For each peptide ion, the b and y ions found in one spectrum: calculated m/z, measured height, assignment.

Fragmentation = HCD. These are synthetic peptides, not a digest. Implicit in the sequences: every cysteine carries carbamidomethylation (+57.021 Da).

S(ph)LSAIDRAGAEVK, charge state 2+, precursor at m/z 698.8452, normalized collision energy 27
- x=147.113 y=60 [y1]
- x=246.181 y=100 [y2]
- x=281.090 y=13 [b2]
- x=515.288 y=33 [y10++]
- x=558.804 y=94 [y11++]
- x=574.320 y=10 [y6]
- x=615.346 y=67 [y12++]
- x=730.421 y=31 [y7]
- x=845.448 y=28 [y8]
- x=958.532 y=27 [y9]
- x=1022.467 y=10 [b10]
- x=1029.569 y=20 [y10]
- x=1116.601 y=16 [y11]
- x=1151.509 y=58 [b11]
- x=1250.578 y=28 [b12]

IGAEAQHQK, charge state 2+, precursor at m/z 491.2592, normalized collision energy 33
- x=147.113 y=16 [y1]
- x=171.113 y=46 [b2]
- x=242.150 y=12 [b3]
- x=275.171 y=11 [y2]
- x=306.167 y=3 [y5++]
- x=370.688 y=7 [y6++]
- x=371.193 y=4 [b4]
- x=406.206 y=15 [y7++]
- x=412.230 y=41 [y3]
- x=434.717 y=35 [y8++]
- x=442.230 y=1 [b5]
- x=540.289 y=11 [y4]
- x=611.326 y=44 [y5]
- x=707.347 y=3 [b7]
- x=740.369 y=28 [y6]
- x=811.406 y=26 [y7]
- x=835.406 y=2 [b8]
- x=868.427 y=100 [y8]

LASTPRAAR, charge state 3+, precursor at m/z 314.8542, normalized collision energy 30
- x=175.119 y=16 [y1]
- x=185.128 y=4 [b2]
- x=246.156 y=2 [y2]
- x=285.677 y=13 [y5++]
- x=317.193 y=6 [y3]
- x=336.201 y=3 [y6++]
- x=379.717 y=43 [y7++]
- x=415.236 y=100 [y8++]
- x=570.347 y=2 [y5]

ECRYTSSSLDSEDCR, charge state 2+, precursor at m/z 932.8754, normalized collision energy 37
- x=175.119 y=12 [y1]
- x=335.150 y=100 [y2]
- x=446.182 y=9 [b3]
- x=450.177 y=7 [y3]
- x=666.251 y=42 [y5]
- x=781.278 y=3 [y6]
- x=868.354 y=21 [y14++]
- x=981.394 y=6 [y8]
- x=1068.426 y=7 [y9]
- x=1155.458 y=12 [y10]
- x=1199.500 y=31 [b10]
- x=1256.506 y=10 [y11]
- x=1419.569 y=3 [y12]
- x=1530.601 y=14 [b13]

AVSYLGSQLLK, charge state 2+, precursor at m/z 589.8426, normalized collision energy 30
- x=147.113 y=7 [y1]
- x=171.113 y=40 [b2]
- x=258.145 y=16 [b3]
- x=260.197 y=5 [y2]
- x=373.281 y=4 [y3]
- x=379.742 y=3 [y7++]
- x=421.208 y=5 [b4]
- x=461.274 y=2 [y8++]
- x=501.340 y=3 [y4]
- x=534.292 y=2 [b5]
- x=588.372 y=7 [y5]
- x=645.393 y=78 [y6]
- x=758.477 y=57 [y7]
- x=921.540 y=22 [y8]
- x=1008.572 y=100 [y9]

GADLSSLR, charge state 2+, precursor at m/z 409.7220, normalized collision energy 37
- x=129.066 y=58 [b2]
- x=175.119 y=87 [y1]
- x=244.093 y=34 [b3]
- x=288.203 y=18 [y2]
- x=375.235 y=26 [y3]
- x=462.267 y=100 [y4]
- x=575.351 y=42 [y5]
- x=690.378 y=38 [y6]

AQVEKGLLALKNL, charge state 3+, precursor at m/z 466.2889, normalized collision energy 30
- x=132.102 y=4 [y1]
- x=200.103 y=100 [b2]
- x=246.145 y=20 [y2]
- x=299.171 y=6 [b3]
- x=374.240 y=31 [y3]
- x=485.326 y=21 [y9++]
- x=487.324 y=23 [y4]
- x=549.848 y=8 [y10++]
- x=558.361 y=31 [y5]
- x=599.382 y=85 [y11++]
- x=613.330 y=11 [b6]
- x=633.382 y=5 [b12++]
- x=671.445 y=12 [y6]
- x=726.414 y=26 [b7]
- x=839.499 y=4 [b8]
- x=841.551 y=8 [y8]
- x=969.646 y=4 [y9]

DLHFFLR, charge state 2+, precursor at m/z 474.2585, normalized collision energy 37
- x=175.119 y=29 [y1]
- x=288.203 y=5 [y2]
- x=360.203 y=43 [y5++]
- x=366.177 y=15 [b3]
- x=416.745 y=2 [y6++]
- x=435.271 y=33 [y3]
- x=513.246 y=3 [b4]
- x=582.340 y=100 [y4]
- x=719.399 y=23 [y5]

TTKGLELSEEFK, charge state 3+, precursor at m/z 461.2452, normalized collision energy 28
- x=147.113 y=8 [y1]
- x=203.103 y=5 [b2]
- x=294.181 y=26 [y2]
- x=315.676 y=10 [b6++]
- x=320.153 y=10 [y5++]
- x=372.219 y=2 [b7++]
- x=376.695 y=5 [y6++]
- x=388.219 y=2 [b4]
- x=415.735 y=1 [b8++]
- x=423.224 y=14 [y3]
- x=501.303 y=11 [b5]
- x=552.266 y=23 [y4]
- x=590.316 y=11 [y10++]
- x=630.346 y=55 [b6]
- x=639.298 y=100 [y5]
- x=640.840 y=12 [y11++]
- x=743.430 y=7 [b7]
- x=752.383 y=29 [y6]
- x=881.425 y=3 [y7]
- x=1051.531 y=4 [y9]

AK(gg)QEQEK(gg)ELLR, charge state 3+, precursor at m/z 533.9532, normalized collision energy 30
- x=175.119 y=34 [y1]
- x=286.145 y=4 [b4++]
- x=288.203 y=29 [y2]
- x=314.182 y=22 [b2]
- x=350.175 y=3 [b5++]
- x=386.737 y=19 [y5++]
- x=401.287 y=44 [y3]
- x=414.696 y=1 [b6++]
- x=442.241 y=35 [b3]
- x=451.259 y=9 [y6++]
- x=515.288 y=60 [y7++]
- x=530.330 y=100 [y4]
- x=535.765 y=6 [b7++]
- x=571.283 y=17 [b4]
- x=579.809 y=7 [y8++]
- x=600.286 y=4 [b8++]
- x=643.839 y=16 [y9++]
- x=656.828 y=2 [b9++]
- x=699.342 y=11 [b5]
- x=713.370 y=2 [b10++]
- x=764.908 y=9 [y10++]
- x=772.468 y=31 [y5]
- x=828.385 y=8 [b6]
- x=901.510 y=17 [y6]
- x=1029.569 y=5 [y7]
- x=1158.611 y=2 [y8]
- x=1286.670 y=1 [y9]

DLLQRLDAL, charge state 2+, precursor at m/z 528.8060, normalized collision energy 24
- x=132.102 y=35 [y1]
- x=203.139 y=40 [y2]
- x=229.118 y=89 [b2]
- x=313.685 y=2 [b5++]
- x=318.166 y=8 [y3]
- x=342.202 y=25 [b3]
- x=370.227 y=2 [b6++]
- x=414.751 y=60 [y7++]
- x=427.740 y=14 [b7++]
- x=431.250 y=6 [y4]
- x=463.259 y=35 [b8++]
- x=470.261 y=4 [b4]
- x=471.293 y=4 [y8++]
- x=587.351 y=33 [y5]
- x=626.362 y=23 [b5]
- x=715.410 y=97 [y6]
- x=739.446 y=23 [b6]
- x=828.494 y=100 [y7]
- x=854.473 y=57 [b7]
- x=925.510 y=60 [b8]

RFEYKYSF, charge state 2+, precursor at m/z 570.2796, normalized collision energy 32
- x=166.086 y=33 [y1]
- x=253.118 y=53 [y2]
- x=304.177 y=3 [b2]
- x=362.692 y=2 [b5++]
- x=416.182 y=7 [y3]
- x=433.219 y=25 [b3]
- x=444.224 y=39 [b6++]
- x=487.740 y=39 [b7++]
- x=596.283 y=40 [b4]
- x=707.340 y=14 [y5]
- x=724.378 y=100 [b5]
- x=887.441 y=25 [b6]
- x=974.473 y=3 [b7]

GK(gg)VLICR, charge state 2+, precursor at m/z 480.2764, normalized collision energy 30
- x=175.119 y=11 [y1]
- x=300.167 y=15 [b2]
- x=335.150 y=17 [y2]
- x=399.235 y=12 [b3]
- x=448.234 y=26 [y3]
- x=451.766 y=12 [y6++]
- x=512.319 y=6 [b4]
- x=561.318 y=59 [y4]
- x=660.386 y=100 [y5]

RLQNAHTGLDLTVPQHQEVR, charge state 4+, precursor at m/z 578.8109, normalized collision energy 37
- x=175.119 y=9 [y1]
- x=270.192 y=1 [b2]
- x=274.187 y=19 [y2]
- x=334.677 y=14 [y5++]
- x=360.699 y=13 [b6++]
- x=398.251 y=4 [b3]
- x=403.230 y=6 [y3]
- x=411.222 y=15 [b7++]
- x=439.733 y=16 [b8++]
- x=441.233 y=1 [y11+++]
- x=447.233 y=31 [y7++]
- x=496.275 y=12 [b9++]
- x=496.767 y=9 [y8++]
- x=512.294 y=11 [b4]
- x=531.289 y=22 [y4]
- x=553.789 y=100 [b10++]
- x=583.331 y=31 [b5]
- x=610.331 y=17 [b11++]
- x=660.855 y=6 [b12++]
- x=661.347 y=6 [y11++]
- x=668.347 y=33 [y5]
- x=720.390 y=15 [b6]
- x=796.406 y=9 [y6]
- x=821.438 y=2 [b7]
- x=878.459 y=1 [b8]
- x=893.459 y=62 [y7]
- x=992.527 y=5 [y8]
- x=1093.575 y=4 [y9]
- x=1106.570 y=2 [b10]